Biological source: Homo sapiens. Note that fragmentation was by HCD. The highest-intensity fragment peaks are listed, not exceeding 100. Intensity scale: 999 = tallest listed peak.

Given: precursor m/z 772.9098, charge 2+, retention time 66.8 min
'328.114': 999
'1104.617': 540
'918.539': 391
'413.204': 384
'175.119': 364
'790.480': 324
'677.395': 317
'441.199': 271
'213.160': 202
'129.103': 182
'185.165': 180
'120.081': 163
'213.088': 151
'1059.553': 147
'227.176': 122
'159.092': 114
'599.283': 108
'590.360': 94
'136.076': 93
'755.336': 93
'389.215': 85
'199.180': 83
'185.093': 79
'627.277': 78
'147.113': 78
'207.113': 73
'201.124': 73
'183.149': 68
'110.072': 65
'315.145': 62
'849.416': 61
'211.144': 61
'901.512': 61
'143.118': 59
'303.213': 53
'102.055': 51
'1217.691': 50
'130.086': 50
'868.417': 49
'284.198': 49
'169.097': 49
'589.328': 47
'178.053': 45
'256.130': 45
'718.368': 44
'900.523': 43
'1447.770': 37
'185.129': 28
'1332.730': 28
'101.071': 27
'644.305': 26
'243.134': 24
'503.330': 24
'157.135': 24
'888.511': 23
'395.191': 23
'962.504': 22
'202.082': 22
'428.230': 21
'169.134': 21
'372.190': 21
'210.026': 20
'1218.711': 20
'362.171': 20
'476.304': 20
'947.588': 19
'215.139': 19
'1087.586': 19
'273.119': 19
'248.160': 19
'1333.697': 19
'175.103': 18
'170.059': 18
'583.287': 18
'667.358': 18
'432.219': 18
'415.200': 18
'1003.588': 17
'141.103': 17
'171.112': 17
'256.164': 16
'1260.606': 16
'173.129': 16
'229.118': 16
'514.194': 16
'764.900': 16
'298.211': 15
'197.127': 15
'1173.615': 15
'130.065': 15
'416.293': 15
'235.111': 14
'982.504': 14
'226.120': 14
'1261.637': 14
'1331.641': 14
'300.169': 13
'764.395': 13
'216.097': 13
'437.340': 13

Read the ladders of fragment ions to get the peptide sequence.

In neutral form, the 2+ precursor at m/z 772.9098 has a mass of 1543.805 Da.

y-ion ladder, read starting at the C-terminus, from H2O plus a proton (19.018):
y1 175.119: +156.101 = R
y2 303.213: +128.094 = K
y4 503.330: +200.117 = a gap that fits L/I + S, or T + V (order open)
y5 590.360: +87.030 = S
y6 677.395: +87.035 = S
y7 790.480: +113.085 = L/I
y8 918.539: +128.059 = Q
y9 1104.617: +186.078 = W
y10 1217.691: +113.074 = L/I
y11 1332.730: +115.039 = D
y12 1447.770: +115.040 = D
Intact peptide (MH+) less the final y ion: 97.04 = P

b fragments, read from the N-terminus, starting with one proton (1.007):
b2 213.088: +212.081 = a gap that fits D + P (order open)
b3 328.114: +115.026 = D
b4 441.199: +113.085 = L/I
b5 627.277: +186.078 = W
b6 755.336: +128.059 = Q
b7 868.417: +113.081 = L/I

Partial sequence: PDDLWQLSS<gap 200.117>KR. Any L could be I.

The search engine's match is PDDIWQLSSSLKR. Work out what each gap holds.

The gap of 200.117 is SL, calculated 200.116.
Its calculated mass is 1543.799 Da, and the precursor gives 1543.805.

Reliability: near certain, 99%
Ion assignments: imm. Q = 101.071 | imm. W = 159.092 | int LS-CO = 173.129 | y_1 = 175.119 | a_2 = 185.093 | int LS = 201.124 | b_2 = 213.088 | int DI = 229.118 | int IW = 300.169 | y_2 = 303.213 | int WQ = 315.145 | b_3 = 328.114 | a_4 = 413.204 | int DIW = 415.200 | int IWQ = 428.230 | b_4 = 441.199 | y_4 = 503.330 | y_5 = 590.360 | a_5 = 599.283 | b_5 = 627.277 | y_6 = 677.395 | b_6 = 755.336 | prec-NH3(2+) = 764.395 | prec-NH3(2+) isotope = 764.900 | y_7 = 790.480 | b_7 = 868.417 | y_8-H2O = 900.523 | y_8-NH3 = 901.512 | y_8 = 918.539 | y_9-NH3 = 1087.586 | y_9 = 1104.617 | y_10 = 1217.691 | y_11 = 1332.730 | y_12 = 1447.770